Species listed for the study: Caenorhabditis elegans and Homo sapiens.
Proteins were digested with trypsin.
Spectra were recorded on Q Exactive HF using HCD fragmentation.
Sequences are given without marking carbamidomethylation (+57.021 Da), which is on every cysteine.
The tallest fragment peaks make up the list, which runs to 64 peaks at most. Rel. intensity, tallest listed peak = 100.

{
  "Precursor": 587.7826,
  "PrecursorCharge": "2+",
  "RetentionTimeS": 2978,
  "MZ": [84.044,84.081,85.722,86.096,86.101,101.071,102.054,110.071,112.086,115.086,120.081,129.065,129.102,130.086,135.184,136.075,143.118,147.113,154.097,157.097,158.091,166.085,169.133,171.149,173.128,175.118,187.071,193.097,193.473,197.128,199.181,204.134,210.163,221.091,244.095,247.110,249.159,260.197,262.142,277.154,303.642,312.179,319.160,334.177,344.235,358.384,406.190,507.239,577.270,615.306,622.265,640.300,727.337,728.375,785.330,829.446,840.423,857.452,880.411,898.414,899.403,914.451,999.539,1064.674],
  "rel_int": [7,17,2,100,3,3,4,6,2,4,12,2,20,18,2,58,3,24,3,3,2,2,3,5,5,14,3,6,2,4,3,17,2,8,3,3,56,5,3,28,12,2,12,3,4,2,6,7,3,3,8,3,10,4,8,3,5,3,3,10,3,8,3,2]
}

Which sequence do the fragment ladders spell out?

Precursor record: m/z 587.7826 | charge 2+ | neutral mass 1173.551 Da.

y series, read from the C-terminus, starting from water plus a proton (19.018):
y1 147.113: +128.095 = K
y2 204.134: +57.021 = G
y3 319.160: +115.026 = a gap consistent with D
y4 406.190: +87.030 = S
y5 507.239: +101.049 = T
y6 622.265: +115.026 = D
y7 785.330: +163.065 = Y
y8 898.414: +113.084 = L/I
From the final y ion to the whole peptide (MH+): 276.14 = tentatively L/I + Y, order unknown

Partial sequence: [276.14]LYDTS[115.026]GK. Mass does not tell L from I, so L stands for either.

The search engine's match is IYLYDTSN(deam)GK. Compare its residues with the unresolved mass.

- IY: calculated 276.147, observed 276.14
- N(deam): calculated 115.027, observed 115.026
Whole peptide: calculated 1173.555 Da, measured 1173.551.

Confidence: 99%
Fragment matches: 84.08 [imm. K-NH3] | 86.10 [imm. L/I] | 129.10 [y1-H2O] | 130.09 [y1-NH3] | 136.08 [imm. Y] | 147.11 [y1] | 204.13 [y2] | 249.16 [a2] | 277.15 [b2] | 319.16 [y3] | 406.19 [y4] | 507.24 [y5] | 622.27 [y6] | 785.33 [y7] | 880.41 [y8-H2O] | 898.41 [y8]